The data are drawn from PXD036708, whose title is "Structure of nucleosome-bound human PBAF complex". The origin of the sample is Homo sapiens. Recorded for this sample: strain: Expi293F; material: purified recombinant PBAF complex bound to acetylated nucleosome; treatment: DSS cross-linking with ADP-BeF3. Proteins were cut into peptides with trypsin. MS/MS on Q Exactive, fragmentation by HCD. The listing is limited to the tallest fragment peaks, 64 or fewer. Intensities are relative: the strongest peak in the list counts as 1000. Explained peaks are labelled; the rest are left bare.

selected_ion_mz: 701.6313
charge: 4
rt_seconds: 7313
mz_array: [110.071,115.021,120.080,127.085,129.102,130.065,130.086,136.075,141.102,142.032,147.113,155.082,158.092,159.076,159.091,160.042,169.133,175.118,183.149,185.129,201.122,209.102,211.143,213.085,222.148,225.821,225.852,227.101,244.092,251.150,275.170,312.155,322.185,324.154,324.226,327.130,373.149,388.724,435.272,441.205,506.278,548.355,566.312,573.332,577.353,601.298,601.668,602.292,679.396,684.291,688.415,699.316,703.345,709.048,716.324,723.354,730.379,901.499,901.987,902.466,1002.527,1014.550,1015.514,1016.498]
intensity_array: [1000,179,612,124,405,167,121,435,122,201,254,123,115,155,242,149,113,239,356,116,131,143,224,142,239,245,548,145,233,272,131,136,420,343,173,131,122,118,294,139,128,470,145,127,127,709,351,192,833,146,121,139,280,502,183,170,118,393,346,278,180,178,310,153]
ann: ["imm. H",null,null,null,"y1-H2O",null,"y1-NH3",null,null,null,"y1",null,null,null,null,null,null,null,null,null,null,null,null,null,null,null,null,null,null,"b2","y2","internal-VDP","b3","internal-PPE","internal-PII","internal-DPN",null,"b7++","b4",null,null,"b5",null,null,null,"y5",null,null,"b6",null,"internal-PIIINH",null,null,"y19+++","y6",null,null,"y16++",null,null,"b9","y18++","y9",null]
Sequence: LHALLMPPEPIIINHVISVDPNDQK (firm, 99%)
Mods: none
Elemental formula: C127H207N33O36S
Intensity explained: 48%
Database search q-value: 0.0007
Protein: SWI/SNF-related matrix-associated actin-dependent regulator of chromatin subfamily D member 1 (SMARCD1, Q96GM5)
Location: 361-385
Precursor neutral mass: 2802.496 Da
Stretches of unproven order: L1-H2, P8-E9, P10-V16, I17-V19, P21-D23